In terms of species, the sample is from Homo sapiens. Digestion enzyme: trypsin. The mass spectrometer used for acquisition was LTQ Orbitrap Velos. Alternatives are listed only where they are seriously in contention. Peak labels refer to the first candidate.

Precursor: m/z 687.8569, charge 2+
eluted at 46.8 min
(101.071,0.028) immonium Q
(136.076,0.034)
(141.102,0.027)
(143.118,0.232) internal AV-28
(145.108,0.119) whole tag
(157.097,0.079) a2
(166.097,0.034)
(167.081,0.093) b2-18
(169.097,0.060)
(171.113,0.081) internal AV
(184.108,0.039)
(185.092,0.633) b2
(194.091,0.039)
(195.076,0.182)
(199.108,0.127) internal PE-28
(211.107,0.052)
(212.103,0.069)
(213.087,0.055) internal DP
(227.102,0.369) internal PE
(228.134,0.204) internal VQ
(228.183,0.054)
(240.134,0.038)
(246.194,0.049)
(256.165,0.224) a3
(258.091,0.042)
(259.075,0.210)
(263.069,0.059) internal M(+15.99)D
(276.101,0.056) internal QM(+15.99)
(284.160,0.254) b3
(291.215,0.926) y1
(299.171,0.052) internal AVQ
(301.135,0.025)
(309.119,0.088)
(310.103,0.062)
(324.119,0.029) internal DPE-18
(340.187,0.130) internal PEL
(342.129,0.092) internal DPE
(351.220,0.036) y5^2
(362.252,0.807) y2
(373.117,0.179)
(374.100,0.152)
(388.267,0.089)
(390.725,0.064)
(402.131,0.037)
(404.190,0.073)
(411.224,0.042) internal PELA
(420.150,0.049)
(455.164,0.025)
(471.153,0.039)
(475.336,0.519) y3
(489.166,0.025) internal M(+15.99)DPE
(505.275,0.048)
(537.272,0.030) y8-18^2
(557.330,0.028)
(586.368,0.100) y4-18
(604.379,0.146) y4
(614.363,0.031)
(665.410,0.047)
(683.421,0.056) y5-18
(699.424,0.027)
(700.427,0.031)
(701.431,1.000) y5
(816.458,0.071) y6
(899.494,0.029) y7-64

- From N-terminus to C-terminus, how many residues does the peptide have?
  Peptide length = 11 residues.

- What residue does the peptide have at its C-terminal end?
  Lysine (K)

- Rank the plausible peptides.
  - (+42.01)-AAVQM(+15.99)DPELAK(+144.10), 0.99

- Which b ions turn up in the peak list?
  b2 and b3.

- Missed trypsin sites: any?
  None present.

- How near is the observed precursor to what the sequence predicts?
  The mass error is +0.7 ppm, as the calculated m/z is 687.8564.

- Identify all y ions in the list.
  y1, y2, y3, y4, y5 and y6.